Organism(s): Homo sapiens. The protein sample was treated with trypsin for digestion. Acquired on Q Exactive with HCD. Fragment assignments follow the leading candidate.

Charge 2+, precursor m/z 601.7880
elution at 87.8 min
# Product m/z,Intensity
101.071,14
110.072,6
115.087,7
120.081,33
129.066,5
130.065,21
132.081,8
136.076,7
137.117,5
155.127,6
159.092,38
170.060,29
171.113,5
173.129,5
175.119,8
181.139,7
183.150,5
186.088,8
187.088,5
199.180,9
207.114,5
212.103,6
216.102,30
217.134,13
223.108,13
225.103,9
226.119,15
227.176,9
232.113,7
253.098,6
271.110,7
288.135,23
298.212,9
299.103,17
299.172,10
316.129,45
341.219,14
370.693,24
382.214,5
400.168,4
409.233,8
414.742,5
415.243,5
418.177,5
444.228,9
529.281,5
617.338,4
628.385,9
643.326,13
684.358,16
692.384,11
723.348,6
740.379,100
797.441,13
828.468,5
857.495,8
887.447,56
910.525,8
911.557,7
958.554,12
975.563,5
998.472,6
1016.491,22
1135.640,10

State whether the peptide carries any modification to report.
Yes, the following: a heavy SILAC label on R9.

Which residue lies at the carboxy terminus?
The residue is arginine (R).

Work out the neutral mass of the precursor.
1201.561 Da, obtained as 2 × (m/z − 1.00728).

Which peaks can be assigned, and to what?
120.081 imm F
159.092 imm W
181.139 y1
212.103 internal PN
288.135 a2
316.129 b2
370.693 y6^2
382.214 y3
444.228 y7^2
529.281 y4
643.326 y5
723.348 y6-NH3
740.379 y6
887.447 y7
998.472 y8-H2O
1016.491 y8

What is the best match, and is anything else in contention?
1. WEFPNFNSR(+6) (confident, 99%)

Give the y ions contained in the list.
y1, y3, y4, y5, y6, y7 and y8.

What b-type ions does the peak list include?
b2.

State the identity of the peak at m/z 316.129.
That's b2 at m/z 316.129, in other words the first 2 residues (WE), charge 1+.